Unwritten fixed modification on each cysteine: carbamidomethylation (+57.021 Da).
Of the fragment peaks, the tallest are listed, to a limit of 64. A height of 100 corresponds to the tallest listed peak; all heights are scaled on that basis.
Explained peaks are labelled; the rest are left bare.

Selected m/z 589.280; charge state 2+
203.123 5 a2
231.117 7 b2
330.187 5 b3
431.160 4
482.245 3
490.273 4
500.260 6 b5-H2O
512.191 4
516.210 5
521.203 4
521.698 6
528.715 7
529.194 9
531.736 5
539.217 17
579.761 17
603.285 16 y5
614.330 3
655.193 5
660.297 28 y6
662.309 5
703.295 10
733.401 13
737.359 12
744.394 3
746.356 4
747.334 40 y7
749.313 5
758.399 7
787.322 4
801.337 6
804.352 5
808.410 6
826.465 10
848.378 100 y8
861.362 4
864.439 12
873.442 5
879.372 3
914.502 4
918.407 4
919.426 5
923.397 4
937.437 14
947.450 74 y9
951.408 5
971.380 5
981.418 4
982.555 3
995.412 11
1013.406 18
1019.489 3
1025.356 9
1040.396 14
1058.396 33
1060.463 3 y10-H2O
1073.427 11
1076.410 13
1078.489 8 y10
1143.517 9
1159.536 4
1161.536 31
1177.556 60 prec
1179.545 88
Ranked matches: {"VMVTSGPQ(deam)SDR": 0.95}
Modifications: deamidation on Q8 | Formula: C47H80N14O19S | Calculated mass: 1176.5445 Da | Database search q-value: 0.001 | Measured neutral mass: 1176.545 Da | Order not fixed by the main ion series: P7-R11

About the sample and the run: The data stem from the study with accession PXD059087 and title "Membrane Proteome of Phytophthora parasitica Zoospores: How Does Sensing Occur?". organism=Phytophthora nicotianae. Sample details: material: zoospore flagella membrane fraction; time: zoospore stage; medium: V8 liquid medium, then 2% water agar for 7 days, zoospores released in water; extract: membrane-enriched (Mem-PER), SDS-PAGE gel band in-gel tryptic digest. Protein cleavage by trypsin. The experiment used timsTOF Pro as its mass spectrometer.